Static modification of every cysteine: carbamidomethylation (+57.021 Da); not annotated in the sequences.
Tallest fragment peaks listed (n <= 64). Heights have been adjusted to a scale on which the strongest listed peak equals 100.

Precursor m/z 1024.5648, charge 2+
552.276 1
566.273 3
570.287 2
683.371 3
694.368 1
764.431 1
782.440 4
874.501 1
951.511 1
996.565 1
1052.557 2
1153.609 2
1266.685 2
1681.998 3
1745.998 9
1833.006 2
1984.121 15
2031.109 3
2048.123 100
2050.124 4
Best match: GASSPGILVLTTGLSKPFM[Oxidation]R (99%)
PTMs: oxidation on M19; Elemental formula: C91H154N24O27S; Monoisotopic mass: 2047.1136 Da; Share of listed intensity explained: 86%; Bond coverage: 10 of 19; From protein: Rho guanine nucleotide exchange factor 7 (Arhgef7, Q9ES28); Observed mass: 2047.115 Da; Order not shown by the fragments: G1-S3, P5-I7, G13-S15, P17-R20
Annotation: 552.276 (b7-H2O), 566.273 (y4), 570.287 (b7), 683.371 (b8), 694.368 (y5), 764.431 (b9-H2O), 782.440 (b9), 951.511 (y8), 996.565 (b11), 1052.557 (y9), 1153.609 (y10), 1266.685 (y11), 1681.998 (y16-CH4SO), 1745.998 (y16), 1833.006 (y17), 2048.123 (p)

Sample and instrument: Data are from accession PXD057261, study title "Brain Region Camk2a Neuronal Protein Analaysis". The sample comes from Mus musculus. Sample conditions: extract: BONCAT-labelled protein enrichment (DBCO beads). The peptides come from proteins digested with trypsin. Run on timsTOF Pro.